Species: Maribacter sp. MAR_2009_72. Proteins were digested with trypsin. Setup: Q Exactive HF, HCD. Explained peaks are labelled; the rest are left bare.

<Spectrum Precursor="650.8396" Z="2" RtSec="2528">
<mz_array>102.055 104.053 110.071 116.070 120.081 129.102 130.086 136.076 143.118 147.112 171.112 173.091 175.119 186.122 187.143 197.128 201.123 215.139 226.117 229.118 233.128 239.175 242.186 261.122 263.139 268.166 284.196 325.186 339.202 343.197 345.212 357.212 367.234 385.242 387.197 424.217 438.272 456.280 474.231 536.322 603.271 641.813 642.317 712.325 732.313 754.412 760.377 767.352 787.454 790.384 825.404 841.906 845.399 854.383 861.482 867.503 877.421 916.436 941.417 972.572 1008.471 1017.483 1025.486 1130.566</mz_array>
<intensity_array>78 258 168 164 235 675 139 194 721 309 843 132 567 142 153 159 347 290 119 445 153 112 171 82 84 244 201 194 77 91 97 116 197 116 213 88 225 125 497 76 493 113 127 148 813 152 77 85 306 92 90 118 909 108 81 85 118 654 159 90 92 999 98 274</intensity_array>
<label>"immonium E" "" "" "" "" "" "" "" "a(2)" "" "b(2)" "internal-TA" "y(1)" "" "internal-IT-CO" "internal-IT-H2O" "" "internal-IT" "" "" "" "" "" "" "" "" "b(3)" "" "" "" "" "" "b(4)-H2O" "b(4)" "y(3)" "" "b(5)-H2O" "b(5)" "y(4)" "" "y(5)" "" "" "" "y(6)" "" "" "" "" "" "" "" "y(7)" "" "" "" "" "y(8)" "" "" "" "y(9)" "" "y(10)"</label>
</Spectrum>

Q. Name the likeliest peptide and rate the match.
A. AVITALEESPDR (99%)

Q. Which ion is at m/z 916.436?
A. The ion y(8) accounts for m/z 916.436: the last 8 residues (ALEESPDR), charge 1+.

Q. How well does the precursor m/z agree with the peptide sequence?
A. We calculate m/z 650.8408, so the error is -1.8 ppm.

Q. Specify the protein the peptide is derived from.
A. Aminotransferase (CJ263_13765, A0A223V7C1, Maribacter cobaltidurans), residues 279 to 290 (not unique: other genes encoding it, 1).